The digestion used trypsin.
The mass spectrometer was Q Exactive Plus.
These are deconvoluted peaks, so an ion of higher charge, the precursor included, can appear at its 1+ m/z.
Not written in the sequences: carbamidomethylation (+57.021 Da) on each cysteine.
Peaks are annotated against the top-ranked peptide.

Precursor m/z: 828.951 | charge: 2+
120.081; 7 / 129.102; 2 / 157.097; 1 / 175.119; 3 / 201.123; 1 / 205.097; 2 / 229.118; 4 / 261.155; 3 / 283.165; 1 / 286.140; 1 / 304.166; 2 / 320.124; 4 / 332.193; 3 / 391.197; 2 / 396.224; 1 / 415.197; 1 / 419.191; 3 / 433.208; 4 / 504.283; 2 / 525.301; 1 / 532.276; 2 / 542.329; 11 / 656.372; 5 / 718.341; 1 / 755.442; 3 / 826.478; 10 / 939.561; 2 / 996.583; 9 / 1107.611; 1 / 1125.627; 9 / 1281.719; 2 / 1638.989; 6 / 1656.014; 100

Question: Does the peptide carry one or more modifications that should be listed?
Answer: No reportable modification.

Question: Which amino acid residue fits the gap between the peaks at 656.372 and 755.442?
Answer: The spacing of 99.070 matches valine (V), whose residue mass is 99.068.

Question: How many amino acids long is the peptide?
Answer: The peptide is 16 residues long.

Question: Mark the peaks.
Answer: 261.155 y2 +NK; 332.193 y3 +A; 542.329 y5 +PL; 656.372 y6 +N; 755.442 y7 +V; 826.478 y8 +A; 939.561 y9 +I; 996.583 y10 +G; 1125.627 y11 +E; 1281.719 y13 +GV; 229.118 b2 +LD; 433.208 b4 +FG; 532.276 b5 +V; 718.341 b7 +EG; 129.102 y1-H2O; 525.301 y5-NH3; 1107.611 y11-H2O; 415.197 b4-H2O; 201.123 a2; 504.283 a5; 286.140 internal GVE; 304.166 internal FGV; 320.124 internal DFG; 396.224 internal NPLA; 419.191 internal DFGV; 120.081 imm. F

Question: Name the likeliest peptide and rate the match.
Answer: LDFGVEGIAVNPLANK
Est. probability: 0.99

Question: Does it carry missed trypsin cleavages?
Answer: The peptide contains none.

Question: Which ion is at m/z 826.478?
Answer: m/z: 826.478 | Ion: y8 | Description: the last 8 residues (AVNPLANK), charge 1+

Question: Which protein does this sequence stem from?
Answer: 40-residue YVTN family beta-propeller repeat protein (NVIE_012200, A0A060HIV7), residues 284 to 299.